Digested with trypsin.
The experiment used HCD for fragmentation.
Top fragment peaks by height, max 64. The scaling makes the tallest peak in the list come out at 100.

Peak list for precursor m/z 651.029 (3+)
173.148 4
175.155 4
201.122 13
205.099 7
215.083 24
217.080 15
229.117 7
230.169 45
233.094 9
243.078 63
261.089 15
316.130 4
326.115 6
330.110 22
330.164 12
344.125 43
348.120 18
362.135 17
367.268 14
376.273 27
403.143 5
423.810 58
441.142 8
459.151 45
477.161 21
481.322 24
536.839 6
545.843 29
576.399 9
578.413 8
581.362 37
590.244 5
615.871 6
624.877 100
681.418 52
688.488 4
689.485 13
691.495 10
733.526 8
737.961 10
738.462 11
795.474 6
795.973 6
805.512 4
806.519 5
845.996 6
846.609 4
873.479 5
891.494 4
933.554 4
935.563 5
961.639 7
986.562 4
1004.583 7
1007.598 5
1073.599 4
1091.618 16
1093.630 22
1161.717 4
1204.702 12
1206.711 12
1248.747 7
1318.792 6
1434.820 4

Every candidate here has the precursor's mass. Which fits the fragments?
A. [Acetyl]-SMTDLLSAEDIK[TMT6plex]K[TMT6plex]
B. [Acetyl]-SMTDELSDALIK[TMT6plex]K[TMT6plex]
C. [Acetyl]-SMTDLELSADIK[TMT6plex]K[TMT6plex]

A, [Acetyl]-SMTDLLSAEDIK[TMT6plex]K[TMT6plex]. b and y ion matches: 20 for A, 11 for B and 15 for C.

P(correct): 99%
Labelled peaks: {"376.273": "y1 +K[TMT6plex]", "733.526": "y2 +K[TMT6plex]", "367.268": "y2 2+", "846.609": "y3 +I", "423.810": "y3 2+", "961.639": "y4 +D", "481.322": "y4 2+", "545.843": "y5 2+ +E", "1161.717": "y6 +A", "581.362": "y6 2+", "1248.747": "y7 +S", "624.877": "y7 2+", "681.418": "y8 2+ +L", "737.961": "y9 2+ +L", "795.474": "y10 2+ +D", "845.996": "y11 2+ +T", "261.089": "b2 +[Acetyl]-SM", "362.135": "b3 +T", "477.161": "b4 +D", "590.244": "b5 +L", "536.839": "y5-H2O 2+", "615.871": "y7-H2O 2+", "243.078": "b2-H2O", "344.125": "b3-H2O", "459.151": "b4-H2O", "233.094": "a2", "201.122": "LS internal", "217.080": "TD internal", "229.117": "DL internal", "330.110": "MTD-H2O internal", "330.164": "TDL internal", "348.120": "MTD internal", "403.143": "SAED internal", "230.169": "cleaved tag", "738.462": "y9 2+ isotope", "795.973": "y10 2+ isotope"}